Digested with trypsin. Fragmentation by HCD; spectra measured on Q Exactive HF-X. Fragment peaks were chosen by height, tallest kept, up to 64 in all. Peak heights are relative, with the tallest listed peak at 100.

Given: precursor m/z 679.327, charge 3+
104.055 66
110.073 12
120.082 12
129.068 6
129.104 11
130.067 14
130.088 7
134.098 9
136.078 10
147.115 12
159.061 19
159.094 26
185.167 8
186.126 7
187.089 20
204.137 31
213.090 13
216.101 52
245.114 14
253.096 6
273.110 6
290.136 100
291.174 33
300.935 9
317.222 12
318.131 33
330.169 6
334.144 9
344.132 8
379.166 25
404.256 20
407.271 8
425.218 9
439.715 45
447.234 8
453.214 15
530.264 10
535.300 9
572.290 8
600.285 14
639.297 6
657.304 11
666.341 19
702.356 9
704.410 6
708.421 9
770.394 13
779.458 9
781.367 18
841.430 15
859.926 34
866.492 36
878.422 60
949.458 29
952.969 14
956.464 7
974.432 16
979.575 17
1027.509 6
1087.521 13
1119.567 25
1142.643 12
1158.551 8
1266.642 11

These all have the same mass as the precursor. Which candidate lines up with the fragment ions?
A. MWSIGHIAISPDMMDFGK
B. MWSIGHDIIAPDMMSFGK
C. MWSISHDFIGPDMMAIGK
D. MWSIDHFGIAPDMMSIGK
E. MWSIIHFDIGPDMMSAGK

Candidate D, MWSIDHFGIAPDMMSIGK.

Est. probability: 0.99
What each peak is:
- 290.136: a2
- 104.055: imm M
- 878.422: y8
- 439.715: y8++
- 859.926: y16++
- 318.131: b2
- 204.137: y2
- 949.458: y9
- 159.094: imm W
- 1119.567: y11
- 404.256: y4
- 666.341: y6
- 781.367: y7
- 974.432: b8
- 453.214: internal SIDH
- 952.969: y17++
- 1087.521: b9
- 213.090: internal PD
- 110.073: imm H
- 317.222: y3
- 120.082: imm F
- 147.115: y1
- 129.104: y1-H2O
- 1266.642: y12
- 702.356: y13++
- 535.300: y5
- 1158.551: b10
- 344.132: internal PDM
- 186.126: y2-H2O
- 130.088: y1-NH3
- 253.096: internal DH